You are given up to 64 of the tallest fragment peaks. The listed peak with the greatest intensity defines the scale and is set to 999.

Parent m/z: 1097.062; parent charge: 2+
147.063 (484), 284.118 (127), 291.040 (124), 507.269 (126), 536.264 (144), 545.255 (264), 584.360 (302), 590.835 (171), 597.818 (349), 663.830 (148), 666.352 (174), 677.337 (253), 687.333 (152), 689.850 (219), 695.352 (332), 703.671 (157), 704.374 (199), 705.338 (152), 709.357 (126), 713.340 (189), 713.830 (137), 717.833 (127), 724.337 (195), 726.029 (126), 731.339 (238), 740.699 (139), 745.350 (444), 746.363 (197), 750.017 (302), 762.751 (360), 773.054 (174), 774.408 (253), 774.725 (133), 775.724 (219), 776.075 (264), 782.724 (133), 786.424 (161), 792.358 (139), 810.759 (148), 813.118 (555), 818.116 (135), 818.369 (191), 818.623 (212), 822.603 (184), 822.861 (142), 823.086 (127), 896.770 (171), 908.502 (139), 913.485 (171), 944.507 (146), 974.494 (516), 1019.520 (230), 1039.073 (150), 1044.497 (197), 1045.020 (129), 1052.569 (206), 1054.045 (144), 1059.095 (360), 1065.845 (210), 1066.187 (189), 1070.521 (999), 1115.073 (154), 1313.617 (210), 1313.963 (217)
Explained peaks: {"545.255": "y5", "731.339": "y6", "913.485": "b9", "1070.521": "y9"}
Possible peptides:
  DPAIFALANPLPEIWPDDAK | 0.60
Observed mass: 2192.109 Da

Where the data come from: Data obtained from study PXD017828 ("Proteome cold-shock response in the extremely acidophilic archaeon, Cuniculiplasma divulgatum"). Sample origin: Cuniculiplasma divulgatum. Recorded for this sample: strain: S5 (JCM 30642T); material: cells; medium: modified DSMZ medium 88. The peptides come from proteins digested with trypsin.